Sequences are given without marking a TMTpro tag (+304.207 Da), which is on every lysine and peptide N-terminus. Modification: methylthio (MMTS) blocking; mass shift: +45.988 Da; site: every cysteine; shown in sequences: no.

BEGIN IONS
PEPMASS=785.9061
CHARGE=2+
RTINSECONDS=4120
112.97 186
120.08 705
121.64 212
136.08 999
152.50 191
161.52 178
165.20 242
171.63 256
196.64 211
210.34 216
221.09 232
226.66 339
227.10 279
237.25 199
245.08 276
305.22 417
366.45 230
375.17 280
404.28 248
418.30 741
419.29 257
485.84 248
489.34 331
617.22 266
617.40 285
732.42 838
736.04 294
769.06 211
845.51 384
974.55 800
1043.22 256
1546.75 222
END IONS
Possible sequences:
- IAQDLEMYGIN - 0.99
Modifications: only the fixed ones; Molecular formula: C63[13C]7H112N14[15N]2O22S; Mass error: -3.6 ppm; Matched intensity: 43%; Cleavages seen: 6 of 10; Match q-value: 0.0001; Protein: Ezrin (EZR, P15311); Position in protein: 194-204; Species: Homo sapiens; Specificity: one end was not made by the enzyme; Order not shown by the fragments: M7-N11
Identified fragments: 136.08 Y immonium, 305.22 tag ion, 418.30 b1, 489.34 b2, 617.40 b3, 732.42 b4, 845.51 b5, 974.55 b6

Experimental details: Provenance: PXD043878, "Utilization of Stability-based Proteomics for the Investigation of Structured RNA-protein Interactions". Material from Homo sapiens was analysed. Recorded for this sample: strain: LNCaP; material: nuclear lysate. Digestion was done with trypsin. MS instrument: Orbitrap Exploris 480 | fragmentation: HCD.